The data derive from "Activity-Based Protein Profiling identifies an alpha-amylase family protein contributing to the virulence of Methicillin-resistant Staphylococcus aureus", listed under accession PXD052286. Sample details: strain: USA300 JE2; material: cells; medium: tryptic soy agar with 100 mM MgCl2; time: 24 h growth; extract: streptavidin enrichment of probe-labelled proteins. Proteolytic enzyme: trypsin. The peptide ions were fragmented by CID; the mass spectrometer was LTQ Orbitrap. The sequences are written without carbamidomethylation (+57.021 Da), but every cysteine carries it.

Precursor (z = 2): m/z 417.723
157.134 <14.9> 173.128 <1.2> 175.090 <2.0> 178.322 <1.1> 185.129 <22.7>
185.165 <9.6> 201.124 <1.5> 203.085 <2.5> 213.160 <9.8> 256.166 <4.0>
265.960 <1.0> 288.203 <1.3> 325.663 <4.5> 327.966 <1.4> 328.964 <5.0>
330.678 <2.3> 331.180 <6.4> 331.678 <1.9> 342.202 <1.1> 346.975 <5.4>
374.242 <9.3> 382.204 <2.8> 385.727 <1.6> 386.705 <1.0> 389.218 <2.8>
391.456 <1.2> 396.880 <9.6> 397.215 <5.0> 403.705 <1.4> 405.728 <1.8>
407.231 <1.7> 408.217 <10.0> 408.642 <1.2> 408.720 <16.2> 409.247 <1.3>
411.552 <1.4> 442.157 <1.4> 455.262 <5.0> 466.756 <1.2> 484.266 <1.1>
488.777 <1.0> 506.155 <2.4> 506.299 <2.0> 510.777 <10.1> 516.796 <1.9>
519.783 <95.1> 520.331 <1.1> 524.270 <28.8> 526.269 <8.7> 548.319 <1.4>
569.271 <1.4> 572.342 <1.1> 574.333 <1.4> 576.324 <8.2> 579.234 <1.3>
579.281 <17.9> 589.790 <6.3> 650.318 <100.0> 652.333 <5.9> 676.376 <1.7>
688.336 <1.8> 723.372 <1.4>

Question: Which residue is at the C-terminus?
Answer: Lysine [K].

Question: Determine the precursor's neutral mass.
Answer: The value is 833.431 Da, the product of (m/z − 1.00728) and 2.

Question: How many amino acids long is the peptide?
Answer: 8 residues long.

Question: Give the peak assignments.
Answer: 407.231 y3+ +LM(+15.99)K, 579.281 y5+ +GD, 650.318 y6+ +A, 325.663 y6++, 382.204 y7++ +L, 185.129 b2+ +AL, 256.166 b3+ +A, 688.336 b7+, 157.134 a2+, 385.727 parent-CH4SO++, 408.720 parent-H2O++

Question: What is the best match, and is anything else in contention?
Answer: ALAGDLM(+15.99)K [95%]

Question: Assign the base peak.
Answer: m/z 650.318 is assigned as y6+, that is, the last 6 residues (AGDLMK), charge 1+.

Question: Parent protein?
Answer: Fumarate hydratase class II (fumC, P64172), residues 281 to 288.

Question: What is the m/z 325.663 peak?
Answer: That's y6++ at m/z 325.663, in other words the last 6 residues (AGDLMK), charge 2+.

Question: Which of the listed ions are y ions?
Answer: y3, y5, y6 and y7.